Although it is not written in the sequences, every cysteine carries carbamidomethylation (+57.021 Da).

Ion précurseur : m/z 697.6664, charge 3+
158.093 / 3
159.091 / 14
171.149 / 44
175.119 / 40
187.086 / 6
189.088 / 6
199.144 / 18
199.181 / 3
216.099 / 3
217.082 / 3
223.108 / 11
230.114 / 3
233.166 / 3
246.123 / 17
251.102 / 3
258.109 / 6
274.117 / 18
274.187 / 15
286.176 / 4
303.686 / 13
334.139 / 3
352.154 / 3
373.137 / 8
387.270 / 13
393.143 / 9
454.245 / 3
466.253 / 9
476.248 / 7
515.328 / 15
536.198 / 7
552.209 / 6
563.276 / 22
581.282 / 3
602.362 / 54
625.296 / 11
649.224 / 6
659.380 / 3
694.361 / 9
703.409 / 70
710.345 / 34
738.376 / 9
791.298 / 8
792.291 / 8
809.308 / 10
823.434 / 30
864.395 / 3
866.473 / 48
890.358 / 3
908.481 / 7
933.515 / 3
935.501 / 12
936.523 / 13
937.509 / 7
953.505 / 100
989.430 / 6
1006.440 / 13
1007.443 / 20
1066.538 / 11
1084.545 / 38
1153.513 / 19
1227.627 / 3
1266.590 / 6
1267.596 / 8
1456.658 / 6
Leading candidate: VVSWYDNE(me)MSYTSQLVR
Est. probability: 80%
Other possibilities: VVSWYD(me)NEMSYTSQLVR - 10%
Taxon: Streptococcus mutans
Labelled peaks (best match):
175.119 → y1+
274.187 → y2+
387.270 → y3+
515.328 → y4+
602.362 → y5+
703.409 → y6+
866.473 → y7+
953.505 → y8+
1084.545 → y9+
199.144 → b2+
286.176 → b3+
864.395 → b7+
1007.443 → b8+
158.093 → y1-NH3+
935.501 → y8-H2O+
1066.538 → y9-H2O+
454.245 → b4-H2O+
989.430 → b8-H2O+
171.149 → a2+
189.088 → internal TS
216.099 → internal SQ
223.108 → internal SY-CO
230.114 → internal NE(me)-CO
246.123 → internal SW-CO
251.102 → internal SY
258.109 → internal NE(me)
274.117 → internal SW
373.137 → internal DNE(me)
393.143 → internal YDN
536.198 → internal YDNE(me)
552.209 → internal SWYD
159.091 → immonium W

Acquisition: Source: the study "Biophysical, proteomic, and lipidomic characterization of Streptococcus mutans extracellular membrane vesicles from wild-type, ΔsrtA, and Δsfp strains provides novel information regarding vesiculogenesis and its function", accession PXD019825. Organism: Streptococcus mutans serotype C. The sample: material: cytoplasmic membrane; medium: Terleckyj defined medium; genotype: wild type. Proteins were digested with trypsin. Instrument used: Q Exactive HF.